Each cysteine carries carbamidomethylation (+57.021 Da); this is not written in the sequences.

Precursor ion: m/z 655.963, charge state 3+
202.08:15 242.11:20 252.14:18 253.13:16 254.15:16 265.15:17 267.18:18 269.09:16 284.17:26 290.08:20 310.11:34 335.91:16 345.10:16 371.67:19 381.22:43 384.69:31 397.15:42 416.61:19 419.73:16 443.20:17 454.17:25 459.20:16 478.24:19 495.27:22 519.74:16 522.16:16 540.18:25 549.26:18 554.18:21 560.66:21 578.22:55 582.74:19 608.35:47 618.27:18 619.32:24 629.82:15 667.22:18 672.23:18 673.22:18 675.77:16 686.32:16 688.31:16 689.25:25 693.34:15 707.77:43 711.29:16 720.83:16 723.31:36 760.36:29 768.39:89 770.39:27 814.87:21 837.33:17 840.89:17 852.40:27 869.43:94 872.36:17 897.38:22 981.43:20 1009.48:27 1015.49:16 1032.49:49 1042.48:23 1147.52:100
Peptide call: YENGNQIDYTCINPHK
Probability: 99%
Molecular formula: C84H124N24O29S | Calculated monoisotopic mass: 1964.8687 Da | Explained intensity: 40% | Bond coverage: 9 of 15 | Stretches of unproven order: Y1-N5, Q6-I7, H15-K16
Identified fragments: 1147.52 (y9+); 869.43 (y7+); 768.39 (y6+); 578.22 (b5+); 1032.49 (y8+); 608.35 (y5+); 381.22 (y3+); 384.69 (y6++); 852.40 (y7-NH3+); 284.17 (y2+); 540.18 (DYTC internal); 689.25 (b6-NH3+); 495.27 (y4+); 478.24 (y4-NH3+); 686.32 (y11-NH3++)

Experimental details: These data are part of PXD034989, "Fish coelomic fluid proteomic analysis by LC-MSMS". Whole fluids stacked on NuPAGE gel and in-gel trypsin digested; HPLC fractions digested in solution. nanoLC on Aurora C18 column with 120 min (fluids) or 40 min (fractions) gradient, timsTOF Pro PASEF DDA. The protease used was trypsin. Which instrument? timsTOF Pro.